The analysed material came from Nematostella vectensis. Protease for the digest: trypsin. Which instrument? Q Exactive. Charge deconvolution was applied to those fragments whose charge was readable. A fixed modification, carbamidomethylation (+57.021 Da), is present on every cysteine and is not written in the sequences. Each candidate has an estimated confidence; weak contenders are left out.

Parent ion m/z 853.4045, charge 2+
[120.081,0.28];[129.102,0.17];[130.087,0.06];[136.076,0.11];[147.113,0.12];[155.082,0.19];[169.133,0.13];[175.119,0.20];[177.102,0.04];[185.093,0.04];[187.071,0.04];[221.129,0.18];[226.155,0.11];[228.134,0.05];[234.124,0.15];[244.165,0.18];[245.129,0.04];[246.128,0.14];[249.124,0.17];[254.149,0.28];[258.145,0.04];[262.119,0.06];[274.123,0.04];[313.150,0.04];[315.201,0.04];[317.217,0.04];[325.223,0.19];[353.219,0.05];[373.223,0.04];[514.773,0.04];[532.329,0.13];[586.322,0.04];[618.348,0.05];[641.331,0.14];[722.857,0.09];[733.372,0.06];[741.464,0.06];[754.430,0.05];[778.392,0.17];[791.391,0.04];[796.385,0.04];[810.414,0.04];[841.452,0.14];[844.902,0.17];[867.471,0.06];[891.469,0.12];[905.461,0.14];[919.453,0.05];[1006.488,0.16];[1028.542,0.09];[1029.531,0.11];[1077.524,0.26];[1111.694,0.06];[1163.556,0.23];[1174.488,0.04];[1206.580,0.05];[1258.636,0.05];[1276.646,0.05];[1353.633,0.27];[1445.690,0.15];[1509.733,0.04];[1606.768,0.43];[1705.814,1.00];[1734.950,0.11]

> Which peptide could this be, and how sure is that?
NFGETEHLMDLMLR
Conf.: 99%
Lower-ranked matches: none in contention

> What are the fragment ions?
[(1705.81, "precursor"), (120.08, "immonium F"), (175.12, "y1"), (844.90, "precursor-NH3 2+"), (778.39, "y6"), (234.12, "a2"), (532.33, "y4"), (891.47, "y7"), (1028.54, "y8"), (722.86, "y12 2+"), (262.12, "b2"), (1258.64, "y10"), (514.77, "y8 2+"), (1174.49, "b10"), (796.39, "y13 2+")]

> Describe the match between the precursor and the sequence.
From the calculated m/z, 853.4055, an error of -1.1 ppm follows.

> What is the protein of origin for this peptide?
Uncharacterized protein (NEMVEDRAFT_v1g100451, A7S119), residues 183 to 196.

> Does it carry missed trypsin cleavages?
Zero.